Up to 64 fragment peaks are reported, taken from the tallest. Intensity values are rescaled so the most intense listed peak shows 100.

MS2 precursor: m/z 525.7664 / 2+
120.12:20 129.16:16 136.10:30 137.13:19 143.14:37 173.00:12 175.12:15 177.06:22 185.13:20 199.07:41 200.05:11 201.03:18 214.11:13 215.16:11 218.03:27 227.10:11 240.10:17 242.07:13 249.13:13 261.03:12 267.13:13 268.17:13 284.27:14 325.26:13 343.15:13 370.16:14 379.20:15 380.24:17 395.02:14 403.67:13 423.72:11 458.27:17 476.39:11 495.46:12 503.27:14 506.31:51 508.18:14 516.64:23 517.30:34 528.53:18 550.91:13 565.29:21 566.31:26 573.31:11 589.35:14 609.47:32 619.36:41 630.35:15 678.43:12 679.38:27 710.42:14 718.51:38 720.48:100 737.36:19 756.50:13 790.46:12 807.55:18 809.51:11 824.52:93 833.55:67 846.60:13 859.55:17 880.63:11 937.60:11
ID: GC(cam)LTLYTGR(+10)
Estimated confidence: very strong, 99%
Elemental formula: C38[13C]6H73N9[15N]4O14S
Calculated mass: 1049.5203 Da
Precursor error: -2.0 ppm
Bonds covered: 7 of 8
Neutral mass: 1049.518 Da
Ions assigned: immonium Y = 136.10; y1 = 185.13; b2 = 218.03; y2 = 242.07; y3-18 = 325.26; y3 = 343.15; y4 = 506.31; precursor-18^2+ = 516.64; y5 = 619.36; y6 = 720.48; b7 = 809.51; y7 = 833.55

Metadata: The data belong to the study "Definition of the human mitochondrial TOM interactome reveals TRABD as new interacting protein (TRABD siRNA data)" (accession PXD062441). Organism(s): Homo sapiens. Experimental condition: strain: HEK293 Flp-In T-REx; material: whole cell lysate; medium: SILAC DMEM high glucose with 10% dialyzed FBS; time: 72 h after siRNA transfection; silac mix: TRABD siRNA versus non-targeting siRNA. Digested with trypsin. Acquisition: HCD on Orbitrap Ascend. Fragment tolerance: 0.5 m/z.